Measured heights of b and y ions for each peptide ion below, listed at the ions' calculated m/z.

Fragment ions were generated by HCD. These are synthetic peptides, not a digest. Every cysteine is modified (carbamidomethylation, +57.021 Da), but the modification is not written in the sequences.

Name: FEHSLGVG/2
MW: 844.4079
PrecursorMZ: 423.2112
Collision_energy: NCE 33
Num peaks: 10
175.108 16 y(2)
232.129 1 y(3)
277.118 3 b(2)
336.161 2 b(6) 2+
414.177 33 b(3)
501.209 32 b(4)
569.304 3 y(6)
614.293 9 b(5)
671.315 100 b(6)
770.383 3 b(7)

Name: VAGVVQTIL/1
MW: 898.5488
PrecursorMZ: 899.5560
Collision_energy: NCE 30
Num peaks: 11
132.102 2 y(1)
171.113 5 b(2)
228.134 63 b(3)
245.186 4 y(2)
327.203 100 b(4)
346.234 4 y(3)
426.271 26 b(5)
474.292 8 y(4)
554.330 13 b(6)
655.377 15 b(7)
768.461 5 b(8)

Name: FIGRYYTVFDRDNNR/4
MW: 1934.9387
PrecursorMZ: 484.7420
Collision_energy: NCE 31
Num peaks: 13
175.119 4 y(1)
261.160 2 b(2)
337.670 6 y(5) 2+
395.184 2 y(6) 2+
403.205 3 y(3)
468.718 9 y(7) 2+
518.252 7 y(8) 2+
540.262 1 y(12) 3+
559.269 100 y(13) 3+
568.776 8 y(9) 2+
596.964 41 y(14) 3+
650.307 2 y(10) 2+
731.839 2 y(11) 2+

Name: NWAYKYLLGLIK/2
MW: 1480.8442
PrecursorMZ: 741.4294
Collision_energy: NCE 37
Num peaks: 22
147.113 51 y(1)
260.197 40 y(2)
301.130 100 b(2)
372.167 76 b(3)
373.281 9 y(3)
430.302 41 y(4)
474.318 5 y(8) 2+
535.230 6 b(4)
543.386 28 y(5)
555.850 1 y(9) 2+
591.368 4 y(10) 2+
656.471 25 y(6)
684.408 5 y(11) 2+
819.534 47 y(7)
826.388 10 b(6)
939.472 7 b(7)
947.629 27 y(8)
1052.556 1 b(8)
1109.578 10 b(9)
1110.692 28 y(9)
1181.729 32 y(10)
1222.662 4 b(10)

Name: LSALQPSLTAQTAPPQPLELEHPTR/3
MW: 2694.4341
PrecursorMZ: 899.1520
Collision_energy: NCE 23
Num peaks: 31
175.119 1 y(1)
201.123 2 b(2)
272.160 7 b(3)
373.219 3 y(3)
385.245 10 b(4)
510.278 3 y(4)
513.303 20 b(5)
546.296 4 y(9) 2+
610.356 2 b(6)
639.321 1 y(5)
658.852 1 y(11) 2+
707.378 53 y(12) 2+
742.896 4 y(13) 2+
752.405 4 y(6)
793.420 1 y(14) 2+
810.472 2 b(8)
857.450 3 y(15) 2+
881.448 2 y(7)
892.968 2 y(16) 2+
943.492 6 y(17) 2+
1000.034 2 y(18) 2+
1043.550 3 y(19) 2+
1091.584 6 y(9)
1092.076 100 y(20) 2+
1156.106 13 y(21) 2+
1212.648 4 y(22) 2+
1248.166 3 y(23) 2+
1282.700 7 b(13)
1291.682 3 y(24) 2+
1316.696 3 y(11)
1413.749 14 y(12)

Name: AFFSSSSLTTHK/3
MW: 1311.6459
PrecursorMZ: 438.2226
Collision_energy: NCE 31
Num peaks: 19
147.113 19 y(1)
219.113 64 b(2)
243.637 3 y(4) 2+
284.172 58 y(2)
300.179 3 y(5) 2+
343.695 8 y(6) 2+
366.181 5 b(3)
385.219 39 y(3)
387.211 20 y(7) 2+
430.727 30 y(8) 2+
474.243 38 y(9) 2+
486.267 84 y(4)
547.777 21 y(10) 2+
599.351 38 y(5)
686.383 66 y(6)
773.415 84 y(7)
860.447 100 y(8)
947.479 91 y(9)
1094.548 3 y(10)

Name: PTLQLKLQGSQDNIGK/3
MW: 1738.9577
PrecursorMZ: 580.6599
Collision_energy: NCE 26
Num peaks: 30
147.113 6 y(1)
199.108 34 b(2)
204.134 18 y(2)
312.192 2 b(3)
317.218 2 y(3)
397.760 4 b(7) 2+
431.261 7 y(4)
440.250 9 b(4)
461.790 6 b(8) 2+
473.733 2 y(9) 2+
530.275 5 y(10) 2+
546.288 5 y(5)
553.334 12 b(5)
594.323 11 y(11) 2+
597.846 2 b(11) 2+
650.865 25 y(12) 2+
655.359 7 b(12) 2+
674.347 5 y(6)
681.429 5 b(6)
712.381 8 b(13) 2+
714.894 32 y(13) 2+
761.379 6 y(7)
768.923 4 b(14) 2+
771.436 100 y(14) 2+
794.513 2 b(7)
818.400 28 y(8)
821.960 64 y(15) 2+
922.572 2 b(8)
946.459 8 y(9)
1059.543 9 y(10)

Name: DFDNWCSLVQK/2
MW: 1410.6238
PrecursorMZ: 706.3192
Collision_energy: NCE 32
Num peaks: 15
147.113 39 y(1)
263.103 62 b(2)
275.171 56 y(2)
374.240 54 y(3)
378.130 32 b(3)
460.737 3 y(7) 2+
487.324 19 y(4)
492.173 15 b(4)
574.356 55 y(5)
678.252 19 b(5)
734.387 100 y(6)
838.282 1 b(6)
920.466 40 y(7)
1034.509 23 y(8)
1149.536 28 y(9)

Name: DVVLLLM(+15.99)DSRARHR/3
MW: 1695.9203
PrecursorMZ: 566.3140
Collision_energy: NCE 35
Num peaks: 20
175.119 29 y(1)
215.103 100 b(2)
270.162 1 y(4) 2+
312.178 7 y(2)
314.171 46 b(3)
348.212 1 y(5) 2+
391.728 44 y(6) 2+
427.255 11 b(4)
449.242 4 y(7) 2+
522.759 5 y(8) 2+
540.339 3 b(5)
579.301 19 y(9) 2+
579.813 8 b(10) 2+
615.332 2 b(11) 2+
635.844 32 y(10) 2+
692.385 41 y(11) 2+
693.382 8 b(12) 2+
741.920 23 y(12) 2+
761.912 1 b(13) 2+
782.449 2 y(6)

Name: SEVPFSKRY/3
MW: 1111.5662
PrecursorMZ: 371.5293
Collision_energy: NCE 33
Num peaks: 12
182.081 8 y(1)
217.082 28 b(2)
277.158 3 y(4) 2+
316.150 1 b(3)
338.182 5 y(2)
350.692 10 y(5) 2+
399.219 99 y(6) 2+
448.753 4 y(7) 2+
466.277 10 y(3)
553.309 84 y(4)
700.378 100 y(5)
797.430 50 y(6)

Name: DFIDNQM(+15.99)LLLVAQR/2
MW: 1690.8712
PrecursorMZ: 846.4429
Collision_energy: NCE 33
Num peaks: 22
175.119 20 y(1)
263.103 51 b(2)
303.178 18 y(2)
374.215 100 y(3)
376.187 9 b(3)
473.283 56 y(4)
491.214 4 b(4)
544.318 2 y(9) 2+
586.367 59 y(5)
605.257 5 b(5)
699.451 44 y(6)
733.315 4 b(6)
812.535 37 y(7)
880.351 4 b(7)
959.571 21 y(8)
993.435 3 b(8)
1087.629 10 y(9)
1106.519 3 b(9)
1201.672 11 y(10)
1219.603 2 b(10)
1316.699 25 y(11)
1429.783 2 y(12)